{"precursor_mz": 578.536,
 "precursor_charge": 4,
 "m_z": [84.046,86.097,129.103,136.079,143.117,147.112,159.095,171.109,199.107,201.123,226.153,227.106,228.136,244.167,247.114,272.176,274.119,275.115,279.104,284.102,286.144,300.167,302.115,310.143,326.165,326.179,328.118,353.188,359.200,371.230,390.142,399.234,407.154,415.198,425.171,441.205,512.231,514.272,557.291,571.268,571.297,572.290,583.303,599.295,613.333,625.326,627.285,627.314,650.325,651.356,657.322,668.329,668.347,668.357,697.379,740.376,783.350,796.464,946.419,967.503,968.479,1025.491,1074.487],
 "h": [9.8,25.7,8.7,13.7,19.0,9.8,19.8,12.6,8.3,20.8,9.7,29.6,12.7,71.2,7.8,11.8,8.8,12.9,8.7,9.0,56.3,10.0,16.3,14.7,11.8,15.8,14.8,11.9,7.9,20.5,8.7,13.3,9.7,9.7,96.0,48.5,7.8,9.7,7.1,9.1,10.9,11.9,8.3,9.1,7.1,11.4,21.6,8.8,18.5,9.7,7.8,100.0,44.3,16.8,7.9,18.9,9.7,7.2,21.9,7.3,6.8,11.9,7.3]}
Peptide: GLDIPEVDWIVQYDPPDDPK
Confidence: 0.99
Modifications: none | Molecular formula: C106H155N23O35 | Calculated monoisotopic mass: 2310.1056 Da | Matched intensity: 57% | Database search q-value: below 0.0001 | Protein match: ATP-dependent RNA helicase DDX18 (DDX18, Q9NVP1) | Location: 488-507 | Species: Homo sapiens | Measured neutral mass: 2310.115 Da
Peak identities: y1 = 147.11 | y2 = 244.17 | y3 = 359.20 | y5 = 571.27 | y6 = 668.33 | y7 = 783.35 | y8 = 946.42 | y9 = 1074.49 | b3 = 286.14 | b4 = 399.23 | b6 = 625.33 | b9 = 1025.49 | y1-18 = 129.10 | y6-18 = 650.33 | a2 = 143.12 | a4 = 371.23 | int(DPP) = 310.14 | int(PDD) = 328.12 | int(DWI) = 415.20 | int(DPPD) = 425.17 | int(VDWI) = 514.27 | int(PEVDW) = 627.29 | E-18 immonium = 84.05 | L/I immonium = 86.10 | Y immonium = 136.08 | W immonium = 159.10

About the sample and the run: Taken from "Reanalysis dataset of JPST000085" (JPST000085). The origin of the sample is Homo sapiens. Deep single-shot proteome profiling of a human induced pluripotent stem cell line using a two-meter monolithic silica C18 capillary column without prefractionation. There are no experimental groups; runs appear to be repeated analyses of three samples. Recorded for this sample: strain: 585A1 induced pluripotent stem cell line; material: cells. The digest was prepared with trypsin. Measured on TripleTOF 5600.